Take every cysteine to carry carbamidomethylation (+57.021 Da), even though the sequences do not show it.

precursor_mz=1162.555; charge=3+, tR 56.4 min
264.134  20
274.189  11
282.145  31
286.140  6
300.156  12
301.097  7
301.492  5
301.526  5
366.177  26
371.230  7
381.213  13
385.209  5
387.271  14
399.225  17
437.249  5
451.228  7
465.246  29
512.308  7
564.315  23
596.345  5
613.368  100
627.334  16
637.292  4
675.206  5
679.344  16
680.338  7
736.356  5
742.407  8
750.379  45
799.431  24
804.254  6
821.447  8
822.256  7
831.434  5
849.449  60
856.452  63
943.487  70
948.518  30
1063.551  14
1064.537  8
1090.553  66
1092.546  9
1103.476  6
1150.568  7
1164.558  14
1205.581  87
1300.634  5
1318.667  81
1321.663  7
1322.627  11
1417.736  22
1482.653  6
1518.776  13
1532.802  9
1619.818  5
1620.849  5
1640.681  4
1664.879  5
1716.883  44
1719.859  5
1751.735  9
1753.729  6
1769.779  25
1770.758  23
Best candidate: LDHVVDAVVDSGDCGTEPTTVIDFSGGEPEIVR, confident, 99%
Theoretical neutral mass: 3484.6304 Da | Share of listed intensity explained: 83% | Bonds covered: 25 of 32 | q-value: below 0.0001 | Residues whose order the peaks leave open: L1-H3, G12-D13, G15-E17, P29-E30, V32-R33
Explained peaks: 274.189 [y2] | 282.145 [internal-PTT-H2O] | 286.140 [internal-VDA] | 300.156 [internal-PTT] | 366.177 [b3] | 385.209 [internal-VVDA] | 387.271 [y3] | 399.225 [internal-PTTV] | 437.249 [a4] | 451.228 [internal-DHVV] | 465.246 [b4] | 512.308 [internal-PTTVI] | 564.315 [b5] | 596.345 [y5-NH3] | 613.368 [y5] | 627.334 [internal-PTTVID] | 679.344 [b6] | 742.407 [y6] | 750.379 [b7] | 799.431 [y7] | 821.447 [a8] | 831.434 [b8-H2O] | 849.449 [b8] | 856.452 [y8] | 943.487 [y9] | 948.518 [b9] | 1063.551 [b10] | 1090.553 [y10] | 1150.568 [b11] | 1205.581 [y11] | 1318.667 [y12] | 1322.627 [b13] | 1417.736 [y13] | 1482.653 [b14] | 1518.776 [y14] | 1619.818 [y15] | 1716.883 [y16] | 1769.779 [b17]

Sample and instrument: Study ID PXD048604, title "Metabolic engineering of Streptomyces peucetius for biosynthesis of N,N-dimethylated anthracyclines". Species sampled: Streptomyces peucetius subsp. caesius. The industrial Streptomyces peucetius strain G001 was engineered with aclarubicin and rhodomycin pathway genes and a dnrS deletion to produce N,N-dimethylated anthracyclines. Label-free quantitative proteomics of the engineered strain MAG304, grown in E1 medium and harvested after 2, 3 or 4 days, was used to check whether the P450 DoxA is abundant enough. Protein cleavage by trypsin. Spectra from Q Exactive HF, fragmentation method HCD.